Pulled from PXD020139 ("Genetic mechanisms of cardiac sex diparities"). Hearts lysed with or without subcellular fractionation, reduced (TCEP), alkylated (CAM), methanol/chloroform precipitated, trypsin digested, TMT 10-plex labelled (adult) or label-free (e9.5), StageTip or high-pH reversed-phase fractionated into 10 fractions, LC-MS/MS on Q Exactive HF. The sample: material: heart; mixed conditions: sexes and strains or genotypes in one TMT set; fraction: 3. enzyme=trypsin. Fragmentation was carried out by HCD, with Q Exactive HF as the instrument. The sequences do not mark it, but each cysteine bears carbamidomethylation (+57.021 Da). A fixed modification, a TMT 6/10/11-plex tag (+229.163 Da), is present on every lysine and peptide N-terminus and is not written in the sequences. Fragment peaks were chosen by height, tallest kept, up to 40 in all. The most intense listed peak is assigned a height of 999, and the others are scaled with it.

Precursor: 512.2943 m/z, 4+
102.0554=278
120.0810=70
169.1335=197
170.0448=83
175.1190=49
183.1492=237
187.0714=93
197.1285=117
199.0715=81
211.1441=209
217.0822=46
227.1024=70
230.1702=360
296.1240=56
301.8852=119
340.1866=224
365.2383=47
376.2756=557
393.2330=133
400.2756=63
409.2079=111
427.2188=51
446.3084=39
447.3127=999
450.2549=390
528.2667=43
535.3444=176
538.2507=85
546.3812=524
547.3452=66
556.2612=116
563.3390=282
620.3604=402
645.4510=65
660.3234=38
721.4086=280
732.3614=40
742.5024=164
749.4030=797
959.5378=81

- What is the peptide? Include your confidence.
  * YGIGEPLESEPVVAK (prob. 0.99)

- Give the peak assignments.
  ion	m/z
y1	376.2756
y2	447.3127
y3	546.3812
y4	645.4510
y5	742.5024
b1	393.2330
b2	450.2549
b3	563.3390
b4	620.3604
b5	749.4030
b7	959.5378
a1	365.2383
a3	535.3444
a5	721.4086
int. PV-28	169.1335
int. PL-28	183.1492
int. GE	187.0714
int. PV	197.1285
int. ES-18	199.0715
int. PL	211.1441
int. ES	217.0822
int. EP	227.1024
int. EPL	340.1866
int. PLES	427.2188
int. PLESE	556.2612
immonium E	102.0554
intact tag	230.1702

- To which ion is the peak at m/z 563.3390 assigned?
  The ion b3 gives the peak at m/z 563.3390; it corresponds to the first 3 residues (YGI), charge 1+.

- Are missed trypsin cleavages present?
  Count: 0.

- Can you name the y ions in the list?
  y1, y2, y3, y4 and y5.

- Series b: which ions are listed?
  b1, b2, b3, b4, b5 and b7.